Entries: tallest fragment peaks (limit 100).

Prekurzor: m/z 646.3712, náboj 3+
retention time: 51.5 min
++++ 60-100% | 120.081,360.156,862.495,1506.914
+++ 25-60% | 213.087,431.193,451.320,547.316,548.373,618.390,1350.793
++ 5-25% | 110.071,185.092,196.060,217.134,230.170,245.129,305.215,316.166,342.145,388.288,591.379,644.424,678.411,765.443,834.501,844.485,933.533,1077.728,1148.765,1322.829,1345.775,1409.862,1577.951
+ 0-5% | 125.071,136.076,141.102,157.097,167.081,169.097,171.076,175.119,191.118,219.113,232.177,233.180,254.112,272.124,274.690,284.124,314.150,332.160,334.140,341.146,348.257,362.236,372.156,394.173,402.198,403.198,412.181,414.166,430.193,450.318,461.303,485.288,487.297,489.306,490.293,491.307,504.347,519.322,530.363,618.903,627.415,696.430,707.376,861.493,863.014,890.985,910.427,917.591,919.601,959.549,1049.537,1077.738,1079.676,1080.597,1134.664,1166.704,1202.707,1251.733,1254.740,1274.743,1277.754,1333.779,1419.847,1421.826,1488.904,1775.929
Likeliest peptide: DPFAPSSSAK[TMTpro]PPK[TMTpro] (firm)
Mods: a TMTpro tag on K10 and a TMTpro tag on K13; Mass error: +0.1 ppm; Matched intensity: 65%; Backbone bonds with an ion: 9 of 12; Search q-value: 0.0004; Source protein: Epidermal growth factor receptor substrate 15-like 1 (Eps15l1, A0A8I6A726); Location: 855-867; Species: Rattus norvegicus; Observed mass: 1936.092 Da; Residues whose order the peaks leave open: D1-P2, K10-P11
Peak annotations: 120.081 immonium F, 141.102 internal AP-CO, 169.097 internal AP, 185.092 a2, 191.118 internal FA-CO, 213.087 b2, 217.134 internal PF-CO, 219.113 internal FA, 245.129 internal PF, 254.112 internal PSS-H2O, 272.124 internal PSS, 274.690 y2^2+, 305.215 tag ion, 316.166 internal PFA, 332.160 a3, 342.145 b3-H2O, 360.156 b3, 403.198 a4, 430.193 internal PSSSA, 431.193 b4, 451.320 y1, 504.347 internal AK[TMTpro], 530.363 y2-H2O, 548.373 y2, 591.379 internal SAK[TMTpro], 627.415 y3-H2O, 678.411 internal SSAK[TMTpro], 696.430 y8-H2O^2+, 862.495 internal PSSSAK[TMTpro], 863.014 y11^2+, 1077.728 y4, 1148.765 y5, 1322.829 y7, 1409.862 y8, 1488.904 y9-H2O, 1506.914 y9, 1577.951 y10

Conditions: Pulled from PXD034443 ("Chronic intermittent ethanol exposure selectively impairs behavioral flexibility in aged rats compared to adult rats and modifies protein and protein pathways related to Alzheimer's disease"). The sample is from Rattus norvegicus. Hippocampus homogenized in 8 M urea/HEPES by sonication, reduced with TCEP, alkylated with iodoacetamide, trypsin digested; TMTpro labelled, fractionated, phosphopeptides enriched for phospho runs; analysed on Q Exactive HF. Sample details: material: hippocampus; time: young adult (8 weeks old at start); tmt mix: ethanol gavage and water gavage rats; fraction: 3. Digestion of the proteins employed trypsin. Tandem mass spectra were obtained on Q Exactive HF.